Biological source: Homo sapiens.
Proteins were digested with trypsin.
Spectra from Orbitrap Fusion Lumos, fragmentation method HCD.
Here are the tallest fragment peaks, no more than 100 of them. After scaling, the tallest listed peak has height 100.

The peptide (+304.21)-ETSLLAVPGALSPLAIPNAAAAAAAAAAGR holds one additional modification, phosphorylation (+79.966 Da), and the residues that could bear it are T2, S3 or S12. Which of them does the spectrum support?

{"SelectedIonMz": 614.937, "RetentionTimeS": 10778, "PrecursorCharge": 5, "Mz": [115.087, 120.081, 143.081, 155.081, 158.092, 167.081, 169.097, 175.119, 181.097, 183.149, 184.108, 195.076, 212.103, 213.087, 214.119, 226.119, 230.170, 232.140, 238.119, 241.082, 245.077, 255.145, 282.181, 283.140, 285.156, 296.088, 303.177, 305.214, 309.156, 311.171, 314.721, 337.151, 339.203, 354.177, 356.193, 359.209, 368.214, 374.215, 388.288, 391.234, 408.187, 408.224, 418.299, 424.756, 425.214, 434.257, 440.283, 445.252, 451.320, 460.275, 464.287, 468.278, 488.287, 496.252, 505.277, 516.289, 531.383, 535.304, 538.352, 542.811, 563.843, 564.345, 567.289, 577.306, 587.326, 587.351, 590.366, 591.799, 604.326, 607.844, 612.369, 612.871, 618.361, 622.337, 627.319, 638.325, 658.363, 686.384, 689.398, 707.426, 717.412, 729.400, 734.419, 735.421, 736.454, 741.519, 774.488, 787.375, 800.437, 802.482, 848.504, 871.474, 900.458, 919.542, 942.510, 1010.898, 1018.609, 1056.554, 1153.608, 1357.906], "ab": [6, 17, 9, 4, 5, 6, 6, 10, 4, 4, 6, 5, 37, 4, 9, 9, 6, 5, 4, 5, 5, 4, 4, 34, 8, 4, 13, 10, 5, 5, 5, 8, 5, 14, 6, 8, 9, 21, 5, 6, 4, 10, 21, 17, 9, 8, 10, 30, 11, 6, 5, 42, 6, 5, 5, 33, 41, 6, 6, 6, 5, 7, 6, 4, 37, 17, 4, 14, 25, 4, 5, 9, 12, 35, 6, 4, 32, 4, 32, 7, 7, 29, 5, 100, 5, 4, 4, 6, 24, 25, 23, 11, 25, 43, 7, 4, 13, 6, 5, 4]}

The site is S12: (+304.21)-ETSLLAVPGALS(+79.97)PLAIPNAAAAAAAAAAGR. The ion evidence from b3 at 622.337, b4 at 735.421 and b6 at 919.542 matches a modified S12 and not a modification on S3. b3 at 622.337, b4 at 735.421 and b6 at 919.542 can be matched with the modification on S12, but not with it on T2.

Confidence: very high, 99%
Fragment assignments: 115.087: int AA-CO | 143.081: int AA | 155.081: int PG | 158.092: y1-NH3 | 175.119: y1 | 184.108: int PN-CO | 212.103: int PN | 214.119: int AAA | 226.119: int PGA | 232.140: y2 | 282.181: int PLA | 283.140: int PNA | 285.156: int AAAA | 303.177: y3 | 305.214: cleaved tag | 339.203: int PGAL | 354.177: int PNAA | 374.215: y4 | 425.214: int PNAAA | 434.257: b1 | 445.252: y5 | 496.252: int PNAAAA | 516.289: y6 | 535.304: b2 | 577.306: y14(2+) | 587.326: y7 | 604.326: b3-H2O | 622.337: b3 | 658.363: y8 | 707.426: a4 | 717.412: b4-H2O | 729.400: y9 | 735.421: b4 | 800.437: y10 | 848.504: b5 | 871.474: y11 | 919.542: b6 | 942.510: y12 | 1018.609: b7 | 1056.554: y13 | 1153.608: y14